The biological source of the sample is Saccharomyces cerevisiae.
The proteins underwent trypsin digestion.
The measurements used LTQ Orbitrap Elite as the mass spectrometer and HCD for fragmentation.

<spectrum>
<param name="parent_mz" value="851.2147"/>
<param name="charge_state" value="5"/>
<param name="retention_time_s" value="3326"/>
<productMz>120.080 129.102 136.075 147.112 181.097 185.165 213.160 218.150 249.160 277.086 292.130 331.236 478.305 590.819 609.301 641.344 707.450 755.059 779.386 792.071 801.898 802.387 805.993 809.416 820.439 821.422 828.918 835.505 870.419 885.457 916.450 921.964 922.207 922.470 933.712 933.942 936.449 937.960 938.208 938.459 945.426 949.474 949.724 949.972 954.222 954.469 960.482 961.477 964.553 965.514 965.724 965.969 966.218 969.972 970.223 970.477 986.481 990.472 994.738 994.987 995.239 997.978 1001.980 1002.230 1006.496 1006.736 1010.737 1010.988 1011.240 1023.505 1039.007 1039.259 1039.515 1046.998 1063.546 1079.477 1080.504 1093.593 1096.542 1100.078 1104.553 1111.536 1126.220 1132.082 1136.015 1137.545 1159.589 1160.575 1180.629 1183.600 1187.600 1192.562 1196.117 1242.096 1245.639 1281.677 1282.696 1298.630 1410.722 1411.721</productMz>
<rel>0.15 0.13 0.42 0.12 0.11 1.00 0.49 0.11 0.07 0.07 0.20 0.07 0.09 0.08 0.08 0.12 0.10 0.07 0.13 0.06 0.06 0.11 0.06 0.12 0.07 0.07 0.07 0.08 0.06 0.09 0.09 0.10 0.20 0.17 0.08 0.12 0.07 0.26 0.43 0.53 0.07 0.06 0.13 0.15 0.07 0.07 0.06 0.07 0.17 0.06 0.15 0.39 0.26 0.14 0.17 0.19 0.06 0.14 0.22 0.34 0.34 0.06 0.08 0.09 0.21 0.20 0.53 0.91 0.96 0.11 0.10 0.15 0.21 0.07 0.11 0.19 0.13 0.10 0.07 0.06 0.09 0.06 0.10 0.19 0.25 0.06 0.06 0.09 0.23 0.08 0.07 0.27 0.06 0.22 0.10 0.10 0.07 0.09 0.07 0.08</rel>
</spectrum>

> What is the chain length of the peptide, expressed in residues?
Residue count: 36.

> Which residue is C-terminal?
That is lysine (K).

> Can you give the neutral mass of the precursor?
4251.037 Da. Working: subtract the proton mass 1.00728 from the m/z, then multiply by 5.

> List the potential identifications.
VLYQSNATHDEDEFIVQHDQILVM[+15.9949]ETSEEQTKFLAK - confident

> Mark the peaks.
immonium F (120.080), y1-H2O (129.102), immonium Y (136.075), y1 (147.112), a2 (185.165), b2 (213.160), y2 (218.150), y3 (331.236), y4 (478.305), y10 2+ (590.819), y11 2+ (641.344), y6 (707.450), y19 3+ (755.059), y13 2+ (779.386), y14 2+ (828.918), y7 (835.505), y15 2+ (885.457), y24 3+ (960.482), y8 (964.553), y18 2+ (1063.546), y9 (1093.593), y19-CH4SO 2+ (1100.078), b10-H2O (1111.536), y19 2+ (1132.082), y10 (1180.629), y20-NH3 2+ (1187.600), y20 2+ (1196.117), b21 2+ (1242.096), y21 2+ (1245.639), y11 (1281.677), b22 2+ (1298.630), y12 (1410.722), y12 isotope (1411.721)

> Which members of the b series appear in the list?
b2, b21 and b22.

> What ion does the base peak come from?
Ion a2 is the peak at m/z 185.165: the first 2 residues (VL), charge 1+, minus CO.

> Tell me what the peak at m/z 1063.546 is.
m/z 1063.546 is due to y18 2+, that is, the last 18 residues (DQILVMETSEEQTKFLAK), charge 2+.